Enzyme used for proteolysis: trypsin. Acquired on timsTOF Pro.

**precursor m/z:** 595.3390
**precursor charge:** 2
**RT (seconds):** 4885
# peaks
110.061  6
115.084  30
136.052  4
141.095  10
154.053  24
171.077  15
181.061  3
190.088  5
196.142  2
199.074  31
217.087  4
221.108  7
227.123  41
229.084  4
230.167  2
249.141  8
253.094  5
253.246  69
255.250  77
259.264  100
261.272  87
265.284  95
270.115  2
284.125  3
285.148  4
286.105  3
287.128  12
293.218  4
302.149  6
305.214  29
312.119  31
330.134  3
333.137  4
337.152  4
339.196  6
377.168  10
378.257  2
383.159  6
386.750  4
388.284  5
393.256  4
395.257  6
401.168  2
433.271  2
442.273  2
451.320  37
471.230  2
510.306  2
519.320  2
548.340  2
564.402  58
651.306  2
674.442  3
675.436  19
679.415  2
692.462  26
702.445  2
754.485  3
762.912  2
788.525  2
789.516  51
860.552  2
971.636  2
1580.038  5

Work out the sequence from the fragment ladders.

Converting the precursor at m/z 595.3390 (2+) to neutral mass gives 1188.663 Da.

Beginning at water plus a proton (19.018), read the y ions from the C-terminus:
y1 451.320: +432.302 = K(+304.21)
y2 564.402: +113.082 = L/I
y3 692.462: +128.060 = Q
y4 789.516: +97.054 = P
y5 860.552: +71.036 = A
Between the last y ion and the whole peptide (MH+): 329.12 = residues not identified by this step

b series, read from the N-terminus, starting from a proton (1.007):
b2 229.084: +228.077 = a gap (could be M + P, or N + N, in either order)
b3 330.134: +101.050 = T
b4 401.168: +71.034 = A

Result: {228.077}TAPQLK[+304.2071], incomplete where a mass is shown. L is written for L/I.

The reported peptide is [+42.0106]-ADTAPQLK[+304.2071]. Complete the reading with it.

The gap of 228.077 is [+42.0106]-AD, calculated 228.075.
Its calculated mass is 1188.667 Da, and the precursor gives 1188.663.

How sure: 99%
Peak labels: 564.402 (y2), 789.516 (y4), 451.320 (y1), 312.119 (b3-H2O), 305.214 (intact tag), 692.462 (y3), 675.436 (y3-NH3), 395.257 (y4^2+), 383.159 (b4-H2O), 229.084 (b2), 386.750 (y4-NH3^2+), 330.134 (b3), 401.168 (b4), 860.552 (y5)